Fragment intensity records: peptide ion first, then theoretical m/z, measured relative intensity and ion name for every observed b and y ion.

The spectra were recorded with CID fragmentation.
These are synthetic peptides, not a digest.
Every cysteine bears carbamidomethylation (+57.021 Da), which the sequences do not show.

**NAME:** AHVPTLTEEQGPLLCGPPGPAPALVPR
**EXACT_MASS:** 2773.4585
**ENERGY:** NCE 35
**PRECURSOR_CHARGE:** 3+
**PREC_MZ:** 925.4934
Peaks
272.172=9 = y(2)
308.172=2 = b(3)
371.240=9 = y(3)
410.756=3 = y(8)++
484.324=4 = y(4)
487.793=5 = y(10)++
536.319=95 = y(11)++
555.361=2 = y(5)
564.830=17 = y(12)++
619.356=5 = b(6)
630.815=2 = b(12)++
644.845=15 = y(13)++
652.414=29 = y(6)
687.357=9 = b(13)++
701.387=17 = y(14)++
720.404=3 = b(7)
723.451=2 = y(7)
743.899=27 = b(14)++
806.456=24 = y(16)++
820.504=34 = y(8)
823.914=28 = b(15)++
834.966=34 = y(17)++
849.446=9 = b(8)
852.425=28 = b(16)++
877.525=10 = y(9)
898.996=16 = y(18)++
900.951=11 = b(17)++
949.477=2 = b(18)++
963.517=7 = y(19)++
974.578=32 = y(10)
978.489=34 = b(9)
1028.038=4 = y(20)++
1062.033=28 = b(21)++
1071.631=35 = y(11)
1078.562=7 = y(21)++
1106.548=15 = b(10)
1128.652=41 = y(12)
1135.104=2 = y(22)++
1146.078=3 = b(23)++
1163.569=13 = b(11)
1185.628=1 = y(23)++
1202.620=31 = b(24)++
1234.154=13 = y(24)++
1252.154=100 = b(25)++
1288.683=35 = y(13)
1300.681=2 = b(26)++
1373.706=10 = b(13)
1401.767=6 = y(14)
1486.790=12 = b(14)
1646.821=8 = b(15)
1703.842=19 = b(16)
//

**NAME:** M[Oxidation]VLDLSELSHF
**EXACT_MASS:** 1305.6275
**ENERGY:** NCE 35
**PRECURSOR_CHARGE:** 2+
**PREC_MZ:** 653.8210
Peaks
247.111=21 = b(2)
303.145=10 = y(2)
360.195=36 = b(3)
390.177=23 = y(3)
474.227=2 = y(8)++
475.222=25 = b(4)
503.261=19 = y(4)
530.769=6 = y(9)++
571.282=45 = b(10)++
580.303=7 = y(10)++
588.306=29 = b(5)
632.304=35 = y(5)
675.338=6 = b(6)
719.336=69 = y(6)
804.381=9 = b(7)
832.420=33 = y(7)
917.465=10 = b(8)
947.447=90 = y(8)
1004.497=8 = b(9)
1060.531=100 = y(9)
1141.556=6 = b(10)
1159.599=3 = y(10)
//

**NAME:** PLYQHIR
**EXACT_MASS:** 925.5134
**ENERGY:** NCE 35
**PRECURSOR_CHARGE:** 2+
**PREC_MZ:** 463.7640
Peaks
175.119=23 = y(1)
211.144=21 = b(2)
288.203=10 = y(2)
358.696=16 = y(5)++
374.207=9 = b(3)
376.708=1 = b(6)++
415.238=21 = y(6)++
425.262=26 = y(3)
502.266=5 = b(4)
553.320=25 = y(4)
639.325=8 = b(5)
716.384=100 = y(5)
752.409=12 = b(6)
829.468=15 = y(6)
//

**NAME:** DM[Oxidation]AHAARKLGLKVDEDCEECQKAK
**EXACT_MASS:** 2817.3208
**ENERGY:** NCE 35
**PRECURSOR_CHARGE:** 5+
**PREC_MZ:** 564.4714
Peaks
218.150=12 = y(2)
263.070=19 = b(2)
317.671=25 = y(5)++
346.245=12 = y(3)
382.192=19 = y(6)++
436.912=25 = b(12)+++
446.713=6 = y(7)++
449.222=19 = b(8)++
469.934=31 = b(13)+++
471.166=25 = b(4)
474.303=25 = y(4)
504.210=25 = y(12)+++
505.764=12 = b(9)++
508.277=62 = b(14)+++
526.729=50 = y(8)++
534.274=19 = b(10)++
542.203=56 = b(5)
546.908=38 = y(13)+++
584.242=44 = y(9)++
589.633=100 = b(16)+++
590.816=12 = b(11)++
603.610=19 = y(15)+++
613.240=12 = b(6)
634.334=62 = y(5)
642.977=75 = b(17)+++
648.763=100 = y(10)++
654.864=44 = b(12)++
684.003=19 = y(17)+++
685.991=38 = b(18)+++
704.398=19 = b(13)++
706.277=62 = y(11)++
729.005=75 = b(19)+++
755.811=56 = y(12)++
759.716=12 = y(19)+++
761.912=12 = b(14)++
763.377=31 = y(6)
782.349=12 = b(20)+++
783.395=50 = y(20)+++
819.859=12 = y(13)++
825.035=19 = b(21)+++
826.433=12 = b(15)++
883.946=12 = b(16)++
892.419=12 = y(7)
897.436=12 = b(8)
//

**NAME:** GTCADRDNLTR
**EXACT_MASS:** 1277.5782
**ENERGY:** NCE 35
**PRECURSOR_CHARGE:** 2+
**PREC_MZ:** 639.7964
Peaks
276.167=5 = y(2)
319.107=1 = b(3)
387.714=100 = y(6)++
389.251=5 = y(3)
445.675=3 = b(8)++
480.746=5 = y(8)++
502.217=2 = b(9)++
503.294=92 = y(4)
505.171=4 = b(5)
552.741=18 = b(10)++
560.762=6 = y(9)++
611.286=16 = y(10)++
618.321=33 = y(5)
661.272=5 = b(6)
774.422=5 = y(6)
776.299=89 = b(7)
890.342=8 = b(8)
960.486=2 = y(8)
1003.426=12 = b(9)
1104.474=23 = b(10)
//

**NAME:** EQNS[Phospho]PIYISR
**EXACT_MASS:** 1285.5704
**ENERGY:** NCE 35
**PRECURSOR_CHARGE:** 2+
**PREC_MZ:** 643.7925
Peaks
258.108=4 = b(2)
262.151=64 = y(2)
326.195=2 = y(5)++
372.151=4 = b(3)
374.721=3 = y(6)++
375.235=89 = y(3)
458.220=2 = y(7)++
515.242=15 = y(8)++
538.298=100 = y(4)
539.150=23 = b(4)
579.271=7 = y(9)++
651.382=5 = y(5)
748.435=30 = y(6)
749.287=15 = b(6)
912.350=3 = b(7)
915.434=9 = y(7)
1025.434=3 = b(8)
1029.476=9 = y(8)
1112.466=1 = b(9)
//

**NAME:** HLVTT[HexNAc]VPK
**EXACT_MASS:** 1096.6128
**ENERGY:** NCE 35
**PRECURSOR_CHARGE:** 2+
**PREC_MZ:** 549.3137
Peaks
226.137=3 = b(4)++
244.166=17 = y(2)
251.150=60 = b(2)
343.234=1 = y(3)
350.219=11 = b(3)
451.266=2 = b(4)
647.361=2 = y(4)
748.409=27 = y(5)
847.477=100 = y(6)
854.462=5 = b(6)
960.561=17 = y(7)
//

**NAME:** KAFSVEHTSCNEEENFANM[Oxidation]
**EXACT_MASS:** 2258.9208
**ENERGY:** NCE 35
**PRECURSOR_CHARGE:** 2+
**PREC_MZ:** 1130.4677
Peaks
351.133=2 = y(3)
498.202=7 = y(4)
533.308=5 = b(5)
612.245=7 = y(5)
631.285=1 = b(11)++
662.351=10 = b(6)
741.287=2 = y(6)
760.328=2 = b(13)++
799.410=15 = b(7)
824.849=2 = b(14)++
864.317=4 = y(14)++
870.330=4 = y(7)
881.870=5 = b(15)++
900.457=18 = b(8)
913.851=1 = y(15)++
955.405=44 = b(16)++
957.367=3 = y(16)++
987.489=9 = b(9)
990.923=62 = b(17)++
999.372=5 = y(8)
1030.902=13 = y(17)++
1047.945=100 = b(18)++
1066.420=21 = y(18)++
1113.415=41 = y(9)
1147.520=6 = b(10)
1261.563=7 = b(11)
1273.446=3 = y(10)
1360.478=6 = y(11)
1390.606=15 = b(12)
1461.526=4 = y(12)
1519.648=16 = b(13)
1598.585=10 = y(13)
1648.691=15 = b(14)
1727.627=5 = y(14)
1762.734=10 = b(15)
1826.696=1 = y(15)
1909.802=9 = b(16)
1913.728=3 = y(16)
1980.839=8 = b(17)
//

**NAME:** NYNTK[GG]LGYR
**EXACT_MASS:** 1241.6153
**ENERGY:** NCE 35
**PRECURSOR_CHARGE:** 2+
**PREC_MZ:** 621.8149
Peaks
175.119=2 = y(1)
254.648=2 = y(4)++
278.114=29 = b(2)
338.182=16 = y(2)
375.716=2 = y(5)++
392.156=6 = b(3)
395.204=74 = y(3)
424.717=2 = b(6)++
426.240=6 = y(6)++
453.227=2 = b(7)++
483.262=14 = y(7)++
493.204=16 = b(4)
508.288=77 = y(4)
534.759=2 = b(8)++
564.793=100 = y(8)++
735.342=21 = b(5)
750.426=29 = y(5)
848.426=30 = b(6)
851.473=39 = y(6)
905.448=14 = b(7)
965.516=84 = y(7)
1068.511=10 = b(8)
//

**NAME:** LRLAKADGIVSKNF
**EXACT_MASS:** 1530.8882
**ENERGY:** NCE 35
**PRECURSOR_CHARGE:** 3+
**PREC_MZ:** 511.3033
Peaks
166.086=6 = y(1)
270.192=6 = b(2)
280.129=11 = y(2)
291.708=2 = b(5)++
297.666=2 = y(5)++
327.227=10 = b(6)++
354.208=2 = y(6)++
383.277=2 = b(3)
384.740=53 = b(7)++
408.224=4 = y(3)
413.251=8 = b(8)++
440.232=3 = y(8)++
454.314=19 = b(4)
469.793=34 = b(9)++
475.751=4 = y(9)++
495.256=25 = y(4)
519.327=10 = b(10)++
562.843=15 = b(11)++
575.317=2 = y(11)++
582.409=23 = b(5)
594.325=43 = y(5)
626.890=100 = b(12)++
631.859=6 = y(12)++
653.446=11 = b(6)
683.912=15 = b(13)++
707.409=3 = y(6)
709.909=2 = y(13)++
764.430=23 = y(7)
768.473=11 = b(7)
825.494=3 = b(8)
879.457=4 = y(8)
938.578=3 = b(9)
1037.647=4 = b(10)
//

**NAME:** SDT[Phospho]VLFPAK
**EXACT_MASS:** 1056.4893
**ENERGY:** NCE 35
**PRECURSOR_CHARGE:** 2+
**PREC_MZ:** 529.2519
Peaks
203.066=7 = b(2)
218.150=3 = y(2)
315.203=64 = y(3)
337.715=2 = y(6)++
384.080=7 = b(3)
428.222=3 = y(7)++
462.271=100 = y(4)
483.149=11 = b(4)
485.736=3 = y(8)++
575.355=73 = y(5)
596.233=20 = b(5)
674.424=10 = y(6)
743.301=7 = b(6)
855.438=10 = y(7)
911.391=1 = b(8)
//

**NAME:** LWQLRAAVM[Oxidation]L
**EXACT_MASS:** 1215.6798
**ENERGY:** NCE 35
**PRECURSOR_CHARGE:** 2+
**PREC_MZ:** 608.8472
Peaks
279.137=28 = y(2)
300.171=13 = b(2)
378.206=21 = y(3)
428.229=8 = b(3)
449.243=4 = y(4)
459.266=3 = y(8)++
469.782=2 = b(8)++
520.280=9 = y(5)
541.313=4 = b(4)
543.300=100 = b(9)++
552.305=8 = y(9)++
676.381=8 = y(6)
697.414=8 = b(5)
768.452=9 = b(6)
789.465=10 = y(7)
839.489=30 = b(7)
917.524=23 = y(8)
938.557=53 = b(8)
1085.592=2 = b(9)
//

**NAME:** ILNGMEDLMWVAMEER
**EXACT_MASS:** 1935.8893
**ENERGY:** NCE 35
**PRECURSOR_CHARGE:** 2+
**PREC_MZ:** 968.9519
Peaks
304.162=8 = y(2)
341.218=2 = b(3)
398.240=1 = b(4)
433.204=19 = y(3)
529.280=4 = b(5)
564.245=40 = y(4)
635.282=100 = y(5)
658.323=4 = b(6)
734.350=55 = y(6)
773.350=11 = b(7)
798.846=2 = y(13)++
855.868=22 = y(14)++
886.434=16 = b(8)
912.410=7 = y(15)++
920.429=93 = y(7)
1017.474=23 = b(9)
1051.470=53 = y(8)
1164.554=15 = y(9)
1203.554=20 = b(10)
1279.581=25 = y(10)
1302.622=32 = b(11)
1373.659=20 = b(12)
1408.624=27 = y(11)
1504.700=8 = b(13)
1539.664=4 = y(12)
1596.686=8 = y(13)
1633.742=4 = b(14)
1710.728=4 = y(14)
1762.785=2 = b(15)
//

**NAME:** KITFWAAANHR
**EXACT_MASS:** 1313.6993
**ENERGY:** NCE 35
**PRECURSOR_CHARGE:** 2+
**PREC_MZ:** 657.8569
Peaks
242.186=6 = b(2)
312.178=8 = y(2)
343.234=6 = b(3)
374.213=1 = b(6)++
413.209=10 = y(7)++
426.221=17 = y(3)
486.744=7 = y(8)++
490.302=11 = b(4)
497.258=24 = y(4)
502.272=1 = b(9)++
537.267=49 = y(9)++
568.295=52 = y(5)
570.801=4 = b(10)++
593.809=39 = y(10)++
639.332=100 = y(6)
676.382=14 = b(5)
747.419=18 = b(6)
818.456=13 = b(7)
825.411=68 = y(7)
889.493=8 = b(8)
972.480=27 = y(8)
1003.536=4 = b(9)
1073.528=55 = y(9)
1140.595=15 = b(10)
1186.612=13 = y(10)
//